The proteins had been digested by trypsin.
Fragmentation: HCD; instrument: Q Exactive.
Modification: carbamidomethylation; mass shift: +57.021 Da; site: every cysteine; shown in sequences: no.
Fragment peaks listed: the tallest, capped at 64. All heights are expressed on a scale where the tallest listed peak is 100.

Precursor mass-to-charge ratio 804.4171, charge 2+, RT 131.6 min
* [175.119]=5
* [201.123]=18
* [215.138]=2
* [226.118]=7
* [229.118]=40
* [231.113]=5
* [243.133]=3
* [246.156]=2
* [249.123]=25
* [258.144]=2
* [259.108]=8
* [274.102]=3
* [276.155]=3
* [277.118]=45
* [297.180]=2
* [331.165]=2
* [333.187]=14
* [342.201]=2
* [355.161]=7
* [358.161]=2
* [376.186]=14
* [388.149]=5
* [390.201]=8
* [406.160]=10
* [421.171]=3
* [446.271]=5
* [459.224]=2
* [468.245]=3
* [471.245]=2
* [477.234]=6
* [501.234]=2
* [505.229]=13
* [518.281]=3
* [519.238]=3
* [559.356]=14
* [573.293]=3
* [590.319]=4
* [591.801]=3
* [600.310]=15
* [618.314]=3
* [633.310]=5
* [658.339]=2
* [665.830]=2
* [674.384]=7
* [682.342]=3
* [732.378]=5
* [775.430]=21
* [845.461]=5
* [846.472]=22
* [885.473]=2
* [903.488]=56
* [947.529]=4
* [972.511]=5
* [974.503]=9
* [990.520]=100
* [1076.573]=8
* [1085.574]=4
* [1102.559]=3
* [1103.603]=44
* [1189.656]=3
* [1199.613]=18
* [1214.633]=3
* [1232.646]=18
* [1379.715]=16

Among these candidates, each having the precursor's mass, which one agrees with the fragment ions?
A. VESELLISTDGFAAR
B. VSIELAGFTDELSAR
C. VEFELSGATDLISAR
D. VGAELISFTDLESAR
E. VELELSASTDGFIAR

Candidate C, VEFELSGATDLISAR. Matches (b and y ions) = 5 for A, 4 for B, 17 for C, 3 for D and 7 for E.

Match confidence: secure, 99%
Annotation: y10 = 990.520, y9 = 903.488, y11 = 1103.603, b2 = 229.118, y8 = 846.472, y7 = 775.430, a2 = 201.123, y12 = 1232.646, y13 = 1379.715, y5 = 559.356, b3 = 376.186, y3 = 333.187, b4 = 505.229, int. EFE = 406.160, int. FEL = 390.201, y6 = 674.384, a4 = 477.234, int. EFE-H2O = 388.149, y10-H2O = 972.511, y4 = 446.271, y1 = 175.119, a5 = 590.319, int. EL = 243.133, y12-H2O = 1214.633, b5 = 618.314, y2 = 246.156, int. LSG = 258.144, int. DLI = 342.201, int. EL-CO = 215.138, y9-H2O = 885.473
Likely also present: EFMPQEIVDLEEK, charge 2, m/z 803.89; its peaks: y2 = 276.155, b2 = 277.118, y4 = 518.281, y5 = 633.310, y6 = 732.378, y7 = 845.461, y8 = 974.503, y9 = 1102.559, y10 = 1199.613